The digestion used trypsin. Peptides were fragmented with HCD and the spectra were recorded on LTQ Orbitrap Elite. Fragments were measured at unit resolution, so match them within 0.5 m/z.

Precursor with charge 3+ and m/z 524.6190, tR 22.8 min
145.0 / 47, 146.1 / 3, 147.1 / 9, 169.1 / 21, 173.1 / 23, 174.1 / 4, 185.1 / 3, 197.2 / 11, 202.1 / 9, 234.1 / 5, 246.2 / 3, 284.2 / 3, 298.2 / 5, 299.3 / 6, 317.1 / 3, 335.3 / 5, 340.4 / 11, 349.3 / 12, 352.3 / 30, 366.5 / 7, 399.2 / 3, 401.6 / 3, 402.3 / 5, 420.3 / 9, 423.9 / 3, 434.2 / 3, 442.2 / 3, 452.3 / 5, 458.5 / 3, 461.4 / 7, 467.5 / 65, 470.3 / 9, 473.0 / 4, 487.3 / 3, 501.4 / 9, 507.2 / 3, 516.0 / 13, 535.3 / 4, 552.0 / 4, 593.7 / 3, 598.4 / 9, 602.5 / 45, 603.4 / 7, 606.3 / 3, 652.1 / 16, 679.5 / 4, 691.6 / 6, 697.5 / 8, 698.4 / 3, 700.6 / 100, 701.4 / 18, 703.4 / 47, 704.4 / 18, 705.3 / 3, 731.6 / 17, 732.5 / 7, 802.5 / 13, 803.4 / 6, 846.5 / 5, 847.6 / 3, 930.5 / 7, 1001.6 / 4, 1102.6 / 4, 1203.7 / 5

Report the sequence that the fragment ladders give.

Since the precursor at m/z 524.6190 has charge 3+, its neutral mass is 1570.835 Da.

Start at 19.018 (water plus a proton) and follow the y series from the C-terminus:
y1 147.1: +128.1 = K/Q
y2 234.1: +87.0 = S
y3 420.3: +186.2 = W
y4 535.3: +115.0 = D
y5 606.3: +71.0 = A
y6 703.4: +97.1 = P
y7 802.5: +99.1 = V
y8 930.5: +128.0 = K/Q
y9 1001.6: +71.1 = A
y10 1102.6: +101.0 = T
y11 1203.7: +101.1 = T
From the end of the y ladder to the whole peptide (MH+): 368.1 = a gap of unknown composition

b ions, from the N-terminus, starting at a proton (1.007):
b2 173.1: +172.1 = tentatively A + T, or D + G, order unknown
b? 470.3: +297.2 = a gap of unknown composition

Across the two ladders, b 173.1 to the complement of y 1203.7: 196.0 = tentatively P + V, order unknown

The steps fix [gap 172.1][gap 196.0]TTA(K/Q)VPADWS(K/Q), where a mass stands for residues that they leave open.

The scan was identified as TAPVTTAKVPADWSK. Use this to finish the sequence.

Gap 172.1 -> TA (172.085)
Gap 196.0 -> PV (196.121)
Total: 1570.836 Da calculated, 1570.835 Da from the precursor.

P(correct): 0.99
Fragment assignments: 145.0 [a(2)] | 147.1 [y(1)] | 173.1 [b(2)] | 234.1 [y(2)] | 352.3 [y(6)^2+] | 420.3 [y(3)] | 452.3 [b(5)-H2O] | 467.5 [y(13)^3+] | 470.3 [b(5)] | 501.4 [y(9)^2+] | 535.3 [y(4)] | 552.0 [y(10)^2+] | 602.5 [y(11)^2+] | 606.3 [y(5)] | 652.1 [y(12)^2+] | 700.6 [y(13)^2+] | 703.4 [y(6)] | 704.4 [y(6) isotope] | 802.5 [y(7)] | 803.4 [y(7) isotope] | 930.5 [y(8)] | 1001.6 [y(9)] | 1102.6 [y(10)] | 1203.7 [y(11)]